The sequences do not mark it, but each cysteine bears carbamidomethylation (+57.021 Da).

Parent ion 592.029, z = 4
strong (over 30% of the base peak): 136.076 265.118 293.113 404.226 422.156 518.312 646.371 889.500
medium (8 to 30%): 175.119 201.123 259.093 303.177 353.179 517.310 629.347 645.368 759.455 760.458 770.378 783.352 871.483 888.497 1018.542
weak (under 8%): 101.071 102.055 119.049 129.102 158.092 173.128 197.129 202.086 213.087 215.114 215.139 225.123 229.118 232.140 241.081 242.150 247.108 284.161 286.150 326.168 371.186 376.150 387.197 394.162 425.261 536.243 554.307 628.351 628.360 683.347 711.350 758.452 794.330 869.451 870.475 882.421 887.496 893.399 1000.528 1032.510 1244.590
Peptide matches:
1) VEVGTKGDGYDPDYVSEEHLR (fairly high)
Molecular formula: C102H153N27O38 | Calculated mass: 2364.0870 Da | Bonds covered: 9 of 20 | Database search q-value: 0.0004 | Protein's organism: Trypanosoma brucei | Measured neutral mass: 2364.087 Da | Order not fixed by the main ion series: V1-E2, V3-D11, P12-D13, H19-L20
Identified fragments: imm(Y) at 136.076 | y_6+ at 770.378 | a_2+ at 201.123 | y_1+ at 175.119 | b_2+ at 229.118 | imm(E) at 102.055 | y_7+ at 869.451 | y_8+ at 1032.510 | y_1-NH3+ at 158.092 | y_4+ at 554.307 | y_5+ at 683.347 | y_10+ at 1244.590 | y_3+ at 425.261

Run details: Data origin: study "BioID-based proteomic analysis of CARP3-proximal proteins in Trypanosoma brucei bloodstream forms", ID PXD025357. The biological material was derived from Trypanosoma brucei. Digestion of the proteins employed trypsin. Recorded on Q Exactive. The peak lists were processed by MaxQuant, which moves fragments of known charge to their 1+ m/z.